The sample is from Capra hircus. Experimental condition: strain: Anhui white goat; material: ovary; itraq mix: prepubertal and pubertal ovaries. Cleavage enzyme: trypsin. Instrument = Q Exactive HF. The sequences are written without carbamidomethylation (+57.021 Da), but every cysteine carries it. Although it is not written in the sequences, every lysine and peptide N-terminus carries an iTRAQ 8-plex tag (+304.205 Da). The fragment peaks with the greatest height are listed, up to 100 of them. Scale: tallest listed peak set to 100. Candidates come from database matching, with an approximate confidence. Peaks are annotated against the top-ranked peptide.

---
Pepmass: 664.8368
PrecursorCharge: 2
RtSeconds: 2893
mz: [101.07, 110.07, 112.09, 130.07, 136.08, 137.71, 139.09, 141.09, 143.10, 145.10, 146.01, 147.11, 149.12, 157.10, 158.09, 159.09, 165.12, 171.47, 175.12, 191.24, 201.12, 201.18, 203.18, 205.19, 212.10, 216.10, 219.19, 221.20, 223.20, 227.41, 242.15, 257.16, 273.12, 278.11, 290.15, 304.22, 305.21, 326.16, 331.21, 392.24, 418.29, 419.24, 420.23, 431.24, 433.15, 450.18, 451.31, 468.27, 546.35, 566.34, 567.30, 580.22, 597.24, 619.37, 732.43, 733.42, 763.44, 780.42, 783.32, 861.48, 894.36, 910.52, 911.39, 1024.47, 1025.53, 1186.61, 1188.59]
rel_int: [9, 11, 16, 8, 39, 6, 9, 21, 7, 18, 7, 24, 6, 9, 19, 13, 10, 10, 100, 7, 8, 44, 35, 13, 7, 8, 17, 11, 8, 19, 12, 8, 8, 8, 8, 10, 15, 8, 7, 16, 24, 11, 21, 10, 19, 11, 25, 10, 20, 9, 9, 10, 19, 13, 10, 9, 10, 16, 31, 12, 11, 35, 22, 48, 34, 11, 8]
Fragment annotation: 175.12 (y_1); 290.15 (y_2); 450.18 (y_3); 597.24 (y_4); 783.32 (y_5); 911.39 (y_6); 418.29 (b_1); 546.35 (b_2); 732.43 (b_3); 158.09 (y_1-NH3); 273.12 (y_2-NH3); 433.15 (y_3-NH3); 580.22 (y_4-NH3); 894.36 (y_6-NH3); 861.48 (b_4-H2O); 101.07 (immonium Q); 112.09 (immonium R-NH3); 159.09 (immonium W)
Suggested sequence: LQWFCDR, probability 99%
Chemical formula: C53[13C]7H89N16[15N]O15S
Monoisotopic mass: 1327.6650 Da
Share of listed intensity explained: 33%
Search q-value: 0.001
From protein: Leucine-rich PPR motif-containing protein, mitochondrial (LRPPRC, A0A452FEX5)
Position in protein: 921-927
Measured neutral mass: 1327.659 Da